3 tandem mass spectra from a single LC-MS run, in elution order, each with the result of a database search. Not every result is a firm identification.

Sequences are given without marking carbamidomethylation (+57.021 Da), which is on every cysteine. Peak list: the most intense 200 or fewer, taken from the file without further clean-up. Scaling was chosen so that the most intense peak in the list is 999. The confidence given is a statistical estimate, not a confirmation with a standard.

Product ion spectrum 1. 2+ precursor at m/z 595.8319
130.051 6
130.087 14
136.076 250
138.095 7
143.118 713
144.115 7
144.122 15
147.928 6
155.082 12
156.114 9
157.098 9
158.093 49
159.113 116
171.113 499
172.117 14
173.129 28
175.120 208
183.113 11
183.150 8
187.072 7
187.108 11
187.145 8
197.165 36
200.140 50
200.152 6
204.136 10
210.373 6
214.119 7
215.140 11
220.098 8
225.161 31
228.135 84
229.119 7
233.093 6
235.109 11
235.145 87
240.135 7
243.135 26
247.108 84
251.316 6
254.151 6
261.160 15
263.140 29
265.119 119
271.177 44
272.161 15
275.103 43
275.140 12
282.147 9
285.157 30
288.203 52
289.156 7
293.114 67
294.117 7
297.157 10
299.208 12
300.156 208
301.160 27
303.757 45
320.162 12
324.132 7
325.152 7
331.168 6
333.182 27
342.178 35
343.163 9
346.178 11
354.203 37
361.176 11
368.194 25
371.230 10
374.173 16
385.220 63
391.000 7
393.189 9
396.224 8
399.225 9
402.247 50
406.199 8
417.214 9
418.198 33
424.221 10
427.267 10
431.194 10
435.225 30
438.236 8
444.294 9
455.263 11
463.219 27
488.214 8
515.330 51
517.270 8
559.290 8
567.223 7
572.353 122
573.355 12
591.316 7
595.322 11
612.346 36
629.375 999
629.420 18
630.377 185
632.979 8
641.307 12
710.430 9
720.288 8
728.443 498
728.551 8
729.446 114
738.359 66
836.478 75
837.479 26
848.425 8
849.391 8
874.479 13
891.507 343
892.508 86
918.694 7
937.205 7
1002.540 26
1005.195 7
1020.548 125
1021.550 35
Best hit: LGQ[Deamidated]YASPVAKR [tentative, 45%]
Peak assignments: 175.120 [y1], 728.443 [y7], 891.507 [y8], 1020.548 [y9], 171.113 [b2], 300.156 [b3], 463.219 [b4], 158.093 [y1-NH3], 710.430 [y7-H2O], 874.479 [y8-NH3], 1002.540 [y9-H2O], 282.147 [b3-H2O], 143.118 [a2], 272.161 [a3], 435.225 [a4], 187.072 [internal GQ[Deamidated]], 200.140 [internal AK], 235.109 [internal YA], 265.119 [internal Q[Deamidated]Y-CO], 293.114 [internal Q[Deamidated]Y], 299.208 [internal VAK], 136.076 [Imm-Y], 144.122 [a2 M+1], 172.117 [b2 M+1], 294.117 [internal Q[Deamidated]Y M+1], 301.160 [b3 M+1], 729.446 [y7 M+1], 892.508 [y8 M+1], 1021.550 [y9 M+1]

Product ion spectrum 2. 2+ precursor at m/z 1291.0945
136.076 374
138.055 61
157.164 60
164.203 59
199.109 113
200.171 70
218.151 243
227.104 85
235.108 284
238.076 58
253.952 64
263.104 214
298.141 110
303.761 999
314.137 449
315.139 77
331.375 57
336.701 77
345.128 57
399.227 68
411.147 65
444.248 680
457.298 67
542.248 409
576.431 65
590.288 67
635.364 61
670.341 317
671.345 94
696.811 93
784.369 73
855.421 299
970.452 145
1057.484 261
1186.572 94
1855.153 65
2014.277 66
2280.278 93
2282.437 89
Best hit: DFYPTDIDIEWKSN[Deamidated]GQPEPEAK isolated at M+1 [fair, 80%]
Peak assignments: 218.151 [y2], 444.248 [y4], 670.341 [y6], 855.421 [y8], 970.452 [y9], 1057.484 [y10], 263.104 [b2], 235.108 [a2], 199.109 [internal PT], 227.104 [internal PE], 298.141 [internal PEA], 314.137 [internal PTD], 542.248 [internal PTDID], 136.076 [Imm-Y], 315.139 [internal PTD M+1], 671.345 [y6 M+1]

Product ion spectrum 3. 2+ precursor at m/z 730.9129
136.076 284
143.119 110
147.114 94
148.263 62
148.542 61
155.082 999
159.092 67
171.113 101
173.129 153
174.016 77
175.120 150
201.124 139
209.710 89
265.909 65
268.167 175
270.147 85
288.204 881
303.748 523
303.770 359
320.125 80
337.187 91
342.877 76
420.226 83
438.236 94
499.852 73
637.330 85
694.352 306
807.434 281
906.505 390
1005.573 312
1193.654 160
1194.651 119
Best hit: PGISTVVLGAYDLR [firm, 99%]
Peak assignments: 175.120 [y1], 288.204 [y2], 637.330 [y5], 694.352 [y6], 807.434 [y7], 906.505 [y8], 1005.573 [y9], 1193.654 [y11], 155.082 [b2], 268.167 [b3], 337.187 [b4-H2O], 438.236 [b5-H2O], 143.119 [internal GI-CO], 171.113 [internal GI], 173.129 [internal IS-CO], 201.124 [internal IS], 136.076 [Imm-Y], 1194.651 [y11 M+1]

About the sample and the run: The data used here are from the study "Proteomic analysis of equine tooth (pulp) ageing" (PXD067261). organism=Equus caballus. Sample details: material: dental pulp of cheek tooth; extract: guanidine hydrochloride extract. The protein sample was treated with trypsin for digestion. Tandem mass spectra were obtained on Q Exactive HF.